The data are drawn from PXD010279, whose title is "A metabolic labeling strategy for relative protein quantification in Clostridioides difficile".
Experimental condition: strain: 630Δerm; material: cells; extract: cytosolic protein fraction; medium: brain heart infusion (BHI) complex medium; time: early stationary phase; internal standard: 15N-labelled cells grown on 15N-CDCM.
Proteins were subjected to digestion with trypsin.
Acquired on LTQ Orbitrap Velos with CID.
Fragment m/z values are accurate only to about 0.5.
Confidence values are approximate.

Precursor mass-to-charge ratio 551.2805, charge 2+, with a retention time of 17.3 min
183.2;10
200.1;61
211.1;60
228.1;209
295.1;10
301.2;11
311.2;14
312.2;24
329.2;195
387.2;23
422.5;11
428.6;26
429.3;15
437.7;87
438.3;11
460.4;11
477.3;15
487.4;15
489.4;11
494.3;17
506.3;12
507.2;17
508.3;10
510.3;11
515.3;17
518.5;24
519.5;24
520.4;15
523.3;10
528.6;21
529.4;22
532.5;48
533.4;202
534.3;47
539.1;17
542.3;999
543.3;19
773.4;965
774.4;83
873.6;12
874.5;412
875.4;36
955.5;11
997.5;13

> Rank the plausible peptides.
NLTPSENAQK
Certainty: confident
Other contenders: nothing close

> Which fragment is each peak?
200.1 (a2+), 211.1 (b2-NH3+), 228.1 (b2+), 312.2 (b3-NH3+), 329.2 (b3+), 387.2 (y7++), 428.6 (y8-H2O++), 437.7 (y8++), 542.3 (p-H2O++), 773.4 (y7+), 774.4 (y7+ M+1), 874.5 (y8+), 875.4 (y8+ M+1)

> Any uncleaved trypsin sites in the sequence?
None present.

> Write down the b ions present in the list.
b2 and b3.

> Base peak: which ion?
The ion p-H2O++ accounts for m/z 542.3: the whole peptide after loss of water.